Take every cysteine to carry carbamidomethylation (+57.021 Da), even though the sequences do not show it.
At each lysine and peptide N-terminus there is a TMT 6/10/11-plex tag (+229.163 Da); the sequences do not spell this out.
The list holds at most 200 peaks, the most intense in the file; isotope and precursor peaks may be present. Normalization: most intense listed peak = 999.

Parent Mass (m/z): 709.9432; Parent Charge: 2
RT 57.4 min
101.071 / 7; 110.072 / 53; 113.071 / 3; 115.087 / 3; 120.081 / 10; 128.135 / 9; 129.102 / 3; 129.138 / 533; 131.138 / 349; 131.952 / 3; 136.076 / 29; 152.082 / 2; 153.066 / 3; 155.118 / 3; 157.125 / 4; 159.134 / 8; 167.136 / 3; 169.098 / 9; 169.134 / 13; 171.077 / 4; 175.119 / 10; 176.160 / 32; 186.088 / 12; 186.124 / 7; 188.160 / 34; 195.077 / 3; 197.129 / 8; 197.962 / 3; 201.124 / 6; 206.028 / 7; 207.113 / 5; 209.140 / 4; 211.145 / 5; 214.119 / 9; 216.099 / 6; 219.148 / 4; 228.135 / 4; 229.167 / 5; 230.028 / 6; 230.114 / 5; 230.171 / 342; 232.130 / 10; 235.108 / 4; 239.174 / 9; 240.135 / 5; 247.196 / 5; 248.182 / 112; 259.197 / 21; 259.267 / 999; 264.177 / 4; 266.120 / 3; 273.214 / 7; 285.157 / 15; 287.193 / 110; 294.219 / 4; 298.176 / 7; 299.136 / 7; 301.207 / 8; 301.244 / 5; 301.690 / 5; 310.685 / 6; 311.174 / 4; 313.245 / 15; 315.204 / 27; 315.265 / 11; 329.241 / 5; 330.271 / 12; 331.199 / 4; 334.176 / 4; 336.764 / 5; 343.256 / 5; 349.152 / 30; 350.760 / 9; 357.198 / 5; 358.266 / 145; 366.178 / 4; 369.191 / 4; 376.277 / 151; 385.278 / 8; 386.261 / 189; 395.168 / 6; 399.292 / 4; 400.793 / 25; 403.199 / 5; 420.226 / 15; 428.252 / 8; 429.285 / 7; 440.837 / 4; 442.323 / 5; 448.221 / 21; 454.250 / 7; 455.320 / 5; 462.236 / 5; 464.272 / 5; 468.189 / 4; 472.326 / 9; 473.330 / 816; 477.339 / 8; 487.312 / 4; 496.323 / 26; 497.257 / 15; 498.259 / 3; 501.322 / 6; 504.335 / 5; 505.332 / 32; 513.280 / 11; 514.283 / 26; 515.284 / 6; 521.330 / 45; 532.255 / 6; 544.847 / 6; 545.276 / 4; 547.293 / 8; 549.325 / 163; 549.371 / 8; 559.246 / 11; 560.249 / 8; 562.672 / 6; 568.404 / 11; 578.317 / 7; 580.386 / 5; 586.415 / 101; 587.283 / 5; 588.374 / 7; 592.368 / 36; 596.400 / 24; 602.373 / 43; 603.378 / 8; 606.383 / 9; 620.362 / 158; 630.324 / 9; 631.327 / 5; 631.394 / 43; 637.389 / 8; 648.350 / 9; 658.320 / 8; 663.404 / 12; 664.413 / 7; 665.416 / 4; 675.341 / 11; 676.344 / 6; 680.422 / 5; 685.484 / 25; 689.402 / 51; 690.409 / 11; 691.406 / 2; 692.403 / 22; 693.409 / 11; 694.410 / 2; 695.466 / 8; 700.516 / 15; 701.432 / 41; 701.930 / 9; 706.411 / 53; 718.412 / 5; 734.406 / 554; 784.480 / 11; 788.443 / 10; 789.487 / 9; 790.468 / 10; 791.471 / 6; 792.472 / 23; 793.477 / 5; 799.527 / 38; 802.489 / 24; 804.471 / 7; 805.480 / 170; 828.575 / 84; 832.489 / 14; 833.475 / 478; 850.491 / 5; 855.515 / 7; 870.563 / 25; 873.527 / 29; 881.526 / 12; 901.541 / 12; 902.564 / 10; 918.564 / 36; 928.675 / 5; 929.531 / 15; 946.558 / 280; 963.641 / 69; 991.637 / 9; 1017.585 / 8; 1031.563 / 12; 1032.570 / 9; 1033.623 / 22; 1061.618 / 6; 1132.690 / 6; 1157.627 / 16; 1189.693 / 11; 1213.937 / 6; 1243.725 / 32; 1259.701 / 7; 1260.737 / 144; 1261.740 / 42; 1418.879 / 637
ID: GVYANVIPK
Chance of being right: 99%
Lower-ranked matches: none
PTMs: only the fixed ones
Intensity explained: 66%
Bond coverage: 8 of 8
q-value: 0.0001
Organism: Bacillus subtilis
Precursor neutral mass: 1417.872 Da
Interpreted peaks: y1 376.28 | y2 473.33 | y3 586.42 | y4 685.48 | y5 799.53 | y6 870.56 | y7 1033.62 | y8 1132.69 | b1 287.19 | b2 386.26 | b3 549.33 | b4 620.36 | b5 734.41 | b6 833.48 | b7 946.56 | y2-H2O 455.32 | y3-H2O 568.40 | b7-NH3 929.53 | a1 259.20 | a2 358.27 | a3 521.33 | a4 592.37 | a5 706.41 | a6 805.48 | a7 918.56 | precursor-NH3^2+ 701.43 | precursor 1418.88 | int(AN) 186.09 | int(NV-CO) 186.12 | int(YA-CO) 207.11 | int(IP) 211.15 | int(NV) 214.12 | int(YA) 235.11 | int(ANV) 285.16 | int(VYA) 334.18 | int(YAN) 349.15 | int(VYAN) 448.22 | imm(Y) 136.08 | cleaved tag 230.17 | reporter 128.14 | reporter 129.14 | reporter 131.14 | precursor-NH3^2+ isotope 701.93

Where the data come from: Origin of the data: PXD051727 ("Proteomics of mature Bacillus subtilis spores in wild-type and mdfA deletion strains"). Sample source (organism): Bacillus subtilis PY79. The sample: strain: PY79; material: mature spores; extract: high pH reversed-phase peptide fraction; fraction: 6. Proteins were proteolysed with trypsin. Tandem mass spectra were obtained on Orbitrap Fusion.